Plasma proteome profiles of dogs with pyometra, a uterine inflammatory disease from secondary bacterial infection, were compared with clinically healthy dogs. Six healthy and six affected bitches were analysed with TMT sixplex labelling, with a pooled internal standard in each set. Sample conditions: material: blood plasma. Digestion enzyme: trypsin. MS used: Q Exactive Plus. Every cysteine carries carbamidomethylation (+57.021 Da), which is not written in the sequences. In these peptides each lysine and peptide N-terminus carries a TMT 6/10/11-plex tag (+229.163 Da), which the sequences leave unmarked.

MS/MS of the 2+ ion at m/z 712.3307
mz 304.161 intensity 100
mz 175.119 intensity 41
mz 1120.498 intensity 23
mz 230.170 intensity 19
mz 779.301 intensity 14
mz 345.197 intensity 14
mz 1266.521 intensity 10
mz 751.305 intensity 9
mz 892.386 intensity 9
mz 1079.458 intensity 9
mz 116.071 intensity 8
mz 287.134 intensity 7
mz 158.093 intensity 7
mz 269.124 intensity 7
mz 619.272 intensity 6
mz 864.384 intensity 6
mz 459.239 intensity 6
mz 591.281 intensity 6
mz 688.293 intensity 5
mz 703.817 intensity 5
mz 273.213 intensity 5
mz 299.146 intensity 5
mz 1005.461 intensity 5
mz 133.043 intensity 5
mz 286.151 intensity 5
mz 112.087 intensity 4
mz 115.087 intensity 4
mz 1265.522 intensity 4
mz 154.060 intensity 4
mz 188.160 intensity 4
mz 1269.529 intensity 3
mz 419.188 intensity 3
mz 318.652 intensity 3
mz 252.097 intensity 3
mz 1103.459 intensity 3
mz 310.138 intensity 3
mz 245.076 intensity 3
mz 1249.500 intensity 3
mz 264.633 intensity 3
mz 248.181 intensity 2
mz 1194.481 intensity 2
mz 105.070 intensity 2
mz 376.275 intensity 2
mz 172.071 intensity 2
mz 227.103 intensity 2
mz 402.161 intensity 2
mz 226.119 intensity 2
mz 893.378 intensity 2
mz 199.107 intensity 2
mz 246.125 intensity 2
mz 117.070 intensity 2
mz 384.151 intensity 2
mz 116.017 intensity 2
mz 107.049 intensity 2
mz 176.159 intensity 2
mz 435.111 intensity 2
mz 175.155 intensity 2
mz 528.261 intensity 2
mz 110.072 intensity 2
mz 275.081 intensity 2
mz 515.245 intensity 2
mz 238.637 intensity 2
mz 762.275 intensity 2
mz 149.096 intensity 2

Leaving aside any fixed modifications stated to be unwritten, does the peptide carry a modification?
Nope.

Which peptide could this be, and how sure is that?
DNCCILDER (prob. 0.99)

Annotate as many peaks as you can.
{"304.161": "y2", "175.119": "y1", "1120.498": "b7", "230.170": "tag ion", "779.301": "b4", "345.197": "b1", "751.305": "a4", "892.386": "b5", "1079.458": "y8", "287.134": "y2-NH3", "158.093": "y1-NH3", "619.272": "b3", "864.384": "a5", "459.239": "b2", "591.281": "a3", "703.817": "precursor-NH3 2+", "1005.461": "b6", "133.043": "Imm-C(cam)", "286.151": "y2-H2O", "112.087": "Imm-R-NH3", "419.188": "y3", "245.076": "int. DE", "402.161": "y3-NH3", "435.111": "int. NCC", "275.081": "int. NC", "515.245": "y4-NH3", "762.275": "b4-NH3"}

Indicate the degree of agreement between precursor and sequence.
The calculated m/z comes out at 712.3290, for an error of +2.4 ppm.

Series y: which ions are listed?
y1, y2, y3 and y8.

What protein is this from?
Fibrinogen gamma chain (FGG, P12800), residues 6 to 14.